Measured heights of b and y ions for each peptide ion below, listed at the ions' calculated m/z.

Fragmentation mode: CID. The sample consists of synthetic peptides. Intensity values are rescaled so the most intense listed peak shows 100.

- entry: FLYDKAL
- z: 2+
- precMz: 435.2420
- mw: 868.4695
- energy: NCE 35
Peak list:
261.160[39] b2+
361.708[1] y6++
369.695[1] b6++
424.223[6] b3+
446.261[6] y4+
539.250[1] b4+
609.324[100] y5+
667.345[2] b5+
722.408[3] y6+
738.382[5] b6+

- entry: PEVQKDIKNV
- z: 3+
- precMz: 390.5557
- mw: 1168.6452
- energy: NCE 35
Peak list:
118.086[4] y1+
227.103[37] b2+
232.129[12] y2+
237.158[2] y4++
291.666[10] b5++
294.671[10] y5++
326.171[17] b3+
349.179[40] b6++
358.719[13] y6++
360.224[31] y3+
405.721[8] b7++
422.748[10] y7++
454.230[27] b4+
469.769[60] b8++
472.282[100] y8++
473.308[44] y4+
526.790[46] b9++
536.803[65] y9++
582.325[13] b5+
588.335[29] y5+
697.352[6] b6+
716.430[4] y6+
810.436[6] b7+
844.489[2] y7+

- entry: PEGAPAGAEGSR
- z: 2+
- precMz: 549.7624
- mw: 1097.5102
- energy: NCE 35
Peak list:
227.103[9] b2+
284.124[13] b3+
319.172[3] y3+
355.161[29] b4+
372.685[3] y8++
448.215[2] y4+
452.214[1] b5+
519.252[1] y5+
523.251[2] b6+
576.274[7] y6+
647.311[3] y7+
744.363[100] y8+
780.352[2] b9+
815.401[3] y9+
872.422[31] y10+
1001.465[4] y11+

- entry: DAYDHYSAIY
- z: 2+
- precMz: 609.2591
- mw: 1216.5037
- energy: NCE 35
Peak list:
182.081[19] y1+
295.165[8] y2+
366.202[2] y3+
453.234[2] y4+
462.180[5] b8++
516.227[4] y8++
518.722[34] b9++
765.284[1] b6+
852.316[5] b7+
868.384[2] y7+
923.353[34] b8+
1031.447[2] y8+
1036.437[100] b9+

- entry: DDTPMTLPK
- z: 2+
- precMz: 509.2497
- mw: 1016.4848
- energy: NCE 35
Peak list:
231.061[16] b2+
244.166[20] y2+
332.109[32] b3+
343.699[12] y6++
357.250[8] y3+
394.223[20] y7++
686.391[100] y6+
774.334[20] b7+
787.438[28] y7+

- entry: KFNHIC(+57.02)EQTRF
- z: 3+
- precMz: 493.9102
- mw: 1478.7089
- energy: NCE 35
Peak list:
166.086[2] y1+
264.140[2] b4++
276.171[1] b2+
320.682[6] b5++
322.187[3] y2+
390.214[1] b3+
400.697[10] b6++
420.687[22] y6++
423.235[11] y3+
465.219[10] b7++
477.229[35] y7++
527.273[31] b4+
529.248[6] b8++
545.759[17] y8++
551.294[17] y4+
579.772[1] b9++
602.780[11] y9++
640.357[8] b5+
657.822[5] b10++
676.314[100] y10++
680.336[30] y5+
840.367[40] y6+
953.451[4] y7+

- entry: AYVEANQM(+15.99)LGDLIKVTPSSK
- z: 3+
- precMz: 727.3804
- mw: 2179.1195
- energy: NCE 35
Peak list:
235.108[15] b2+
321.177[2] y3+
334.176[11] b3+
373.724[2] y7++
418.230[30] y4+
463.219[7] b4+
486.808[3] y9++
519.277[33] y5+
534.256[9] b5+
544.322[8] y10++
572.832[3] y11++
618.346[33] y6+
629.374[15] y12++
648.299[4] b6+
746.441[3] y7+
766.921[3] y14++
776.357[1] b7+
781.898[13] b14++
823.943[16] y15++
831.432[16] b15++
859.525[70] y8+
881.956[27] b16++
923.393[2] b8+
923.983[57] y17++
930.482[3] b17++
972.609[2] y9+
973.517[54] y18++
973.998[100] b18++
1017.514[4] b19++
1036.477[2] b9+
1055.048[1] y19++
1087.636[2] y10+
1093.498[1] b10+
1208.525[6] b11+
1321.609[12] b12+

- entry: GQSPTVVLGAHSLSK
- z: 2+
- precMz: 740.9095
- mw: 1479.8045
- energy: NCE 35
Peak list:
234.145[2] y2+
273.119[3] b3+
347.229[2] y3+
434.261[9] y4+
456.269[1] y9++
471.220[1] b5+
505.803[3] y10++
556.327[3] y11++
570.288[6] b6+
571.320[14] y5+
604.854[100] y12++
624.341[2] b13++
642.357[8] y6+
648.370[76] y13++
667.857[2] b14++
669.357[8] b7+
699.378[52] y7+
712.399[2] y14++
782.441[9] b8+
812.462[43] y8+
839.462[2] b9+
910.499[5] b10+
911.531[51] y9+
1010.599[9] y10+
1047.558[8] b11+
1111.647[5] y11+
1134.590[3] b12+
1208.700[29] y12+
1247.674[7] b13+
1295.732[10] y13+
1334.706[4] b14+

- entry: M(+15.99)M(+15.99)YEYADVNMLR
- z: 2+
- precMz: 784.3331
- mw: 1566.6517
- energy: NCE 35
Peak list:
288.203[7] y2+
295.078[20] b2+
409.713[1] y7++
419.243[12] y3+
458.141[18] b3+
491.245[3] y8++
533.286[54] y4+
555.766[3] y9++
587.184[37] b4+
632.355[33] y5+
637.298[6] y10++
747.382[60] y6+
750.247[28] b5+
818.419[74] y7+
821.284[14] b6+
936.311[16] b7+
981.482[100] y8+
1035.380[21] b8+
1110.525[53] y9+
1149.423[5] b9+
1273.588[77] y10+
1280.463[6] b10+
1393.547[7] b11+
1420.624[3] y11+

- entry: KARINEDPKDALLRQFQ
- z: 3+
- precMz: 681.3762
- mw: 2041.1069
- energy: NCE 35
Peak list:
294.145[1] y2+
356.240[1] b3+
414.222[4] b7++
422.203[1] y3+
495.772[1] y8++
526.796[3] b9++
559.819[5] y9++
578.305[4] y4+
583.367[2] b5+
584.309[5] b10++
608.346[100] y10++
619.828[5] b11++
665.859[8] y11++
691.389[7] y5+
712.410[3] b6+
732.912[2] b13++
787.402[1] y13++
804.473[5] y6+
810.963[5] b14++
827.437[85] b7+
843.944[4] y14++
875.510[9] y7+
921.995[15] y15++
924.490[2] b8+
948.526[40] b16++
957.513[17] y16++
990.537[10] y8+
1118.632[2] y9+
1215.684[5] y10+